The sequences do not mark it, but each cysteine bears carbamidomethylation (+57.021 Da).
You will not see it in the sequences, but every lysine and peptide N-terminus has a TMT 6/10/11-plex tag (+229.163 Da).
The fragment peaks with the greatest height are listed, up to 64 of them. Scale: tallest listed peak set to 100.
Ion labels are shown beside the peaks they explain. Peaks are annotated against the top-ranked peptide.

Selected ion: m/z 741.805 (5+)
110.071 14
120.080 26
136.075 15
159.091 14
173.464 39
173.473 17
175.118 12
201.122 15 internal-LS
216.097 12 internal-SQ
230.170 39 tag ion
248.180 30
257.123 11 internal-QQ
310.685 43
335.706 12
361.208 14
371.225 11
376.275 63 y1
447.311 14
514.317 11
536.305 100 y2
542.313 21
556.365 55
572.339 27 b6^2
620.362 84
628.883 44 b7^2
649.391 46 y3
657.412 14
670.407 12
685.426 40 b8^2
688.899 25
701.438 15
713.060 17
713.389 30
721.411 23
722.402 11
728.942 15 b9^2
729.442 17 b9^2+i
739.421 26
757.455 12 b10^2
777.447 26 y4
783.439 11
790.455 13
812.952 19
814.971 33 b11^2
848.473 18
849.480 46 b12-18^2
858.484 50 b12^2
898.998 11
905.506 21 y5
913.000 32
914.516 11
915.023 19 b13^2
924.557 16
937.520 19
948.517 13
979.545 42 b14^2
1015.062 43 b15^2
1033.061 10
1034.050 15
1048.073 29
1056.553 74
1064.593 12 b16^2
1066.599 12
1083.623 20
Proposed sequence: AQKDELILSGN(+0.98)SLEAVSQSAADIQQICK
Confidence: firm
PTMs: deamidation on N11
Formula: C150[13C]12H273N38[15N]3O54S
Calculated monoisotopic mass: 3703.9911 Da
Bond coverage: 16 of 27
Protein: 60S ribosomal protein l9-like protein (CTHT_0009740, G0S0E5)
Position in protein: 178-205
Protein's organism: Chaetomium thermophilum
Precursor neutral mass: 3703.989 Da
Residues the ladder does not order: A1-L6, S17-I23

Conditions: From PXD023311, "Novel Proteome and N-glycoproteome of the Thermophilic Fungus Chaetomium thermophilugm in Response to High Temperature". Sample origin: Thermochaetoides thermophila. Experimental condition: strain: CGMCC 3.17990; material: mycelium; medium: CCM medium; time: 3 days growth; temperature: 30, 50 and 55 °C mixed in one TMT set; fraction: 18. The digestion used trypsin. MS/MS on Q Exactive Plus, fragmentation by HCD.